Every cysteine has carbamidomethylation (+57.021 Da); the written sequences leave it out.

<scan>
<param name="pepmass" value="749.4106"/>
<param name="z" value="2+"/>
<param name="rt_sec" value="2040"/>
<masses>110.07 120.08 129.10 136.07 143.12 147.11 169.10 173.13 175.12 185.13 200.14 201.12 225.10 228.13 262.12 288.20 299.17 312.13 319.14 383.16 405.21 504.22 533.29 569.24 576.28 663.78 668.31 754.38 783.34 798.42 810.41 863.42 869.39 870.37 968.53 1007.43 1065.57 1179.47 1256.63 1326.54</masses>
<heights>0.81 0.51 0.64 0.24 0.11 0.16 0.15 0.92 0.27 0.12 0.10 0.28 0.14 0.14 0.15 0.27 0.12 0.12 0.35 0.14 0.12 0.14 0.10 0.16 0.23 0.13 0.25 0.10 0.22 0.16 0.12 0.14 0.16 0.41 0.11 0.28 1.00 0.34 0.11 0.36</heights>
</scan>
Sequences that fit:
1. KIFFVSVTPCTAK - 90%
PTMs: only the fixed ones
Monoisotopic mass: 1496.8061 Da
Cleavages seen: 4 of 12
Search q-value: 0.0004
Observed mass: 1496.807 Da
Assigned peaks: 120.08 immonium F, 129.10 y1-H2O, 147.11 y1, 200.14 y2-H2O, 201.12 y2-NH3, 576.28 y5, 863.42 y8, 1256.63 y11

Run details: Conditions of this sample: organism: human gut metagenome; material: feces (ex vivo cultured gut microbiota). The digesting enzyme was trypsin. Instrument: Orbitrap Exploris 480 (fragmentation by HCD).